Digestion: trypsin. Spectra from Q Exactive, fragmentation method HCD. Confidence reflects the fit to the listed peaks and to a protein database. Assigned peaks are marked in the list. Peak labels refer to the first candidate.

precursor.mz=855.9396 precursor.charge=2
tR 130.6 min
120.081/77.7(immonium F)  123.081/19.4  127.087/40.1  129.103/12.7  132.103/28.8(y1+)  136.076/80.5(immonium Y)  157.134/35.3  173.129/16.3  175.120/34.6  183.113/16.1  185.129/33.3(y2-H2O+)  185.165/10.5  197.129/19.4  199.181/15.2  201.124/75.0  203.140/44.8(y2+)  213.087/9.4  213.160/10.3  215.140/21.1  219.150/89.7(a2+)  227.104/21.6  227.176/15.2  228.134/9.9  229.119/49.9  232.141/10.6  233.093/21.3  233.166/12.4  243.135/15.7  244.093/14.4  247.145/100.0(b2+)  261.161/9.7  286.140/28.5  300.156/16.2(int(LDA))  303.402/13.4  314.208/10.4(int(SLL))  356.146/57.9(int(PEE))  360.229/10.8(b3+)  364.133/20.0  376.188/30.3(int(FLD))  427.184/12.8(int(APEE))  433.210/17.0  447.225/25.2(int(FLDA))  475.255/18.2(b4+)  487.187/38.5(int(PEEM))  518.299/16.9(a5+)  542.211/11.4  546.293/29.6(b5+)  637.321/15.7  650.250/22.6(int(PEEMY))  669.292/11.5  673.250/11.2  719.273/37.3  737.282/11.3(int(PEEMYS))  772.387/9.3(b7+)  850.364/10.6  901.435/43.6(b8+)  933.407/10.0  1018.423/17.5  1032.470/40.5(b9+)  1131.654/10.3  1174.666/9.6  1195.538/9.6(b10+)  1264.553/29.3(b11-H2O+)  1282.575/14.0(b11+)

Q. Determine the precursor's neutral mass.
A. Multiplying (m/z − 1.00728) by 2 gives a neutral mass of 1709.865 Da.

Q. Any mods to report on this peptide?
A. No reportable modification.

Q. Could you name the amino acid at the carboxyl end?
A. Leucine or isoleucine, L/I.

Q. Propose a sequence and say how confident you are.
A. VFLDAPEEMYSLLAL
Reliability: 99%

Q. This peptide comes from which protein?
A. Fructose-1,6-bisphosphate aldolase/phosphatase (fbp, A0A2L1C9W3), residues 179 to 193.

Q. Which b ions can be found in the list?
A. b2, b3, b4, b5, b7, b8, b9, b10 and b11.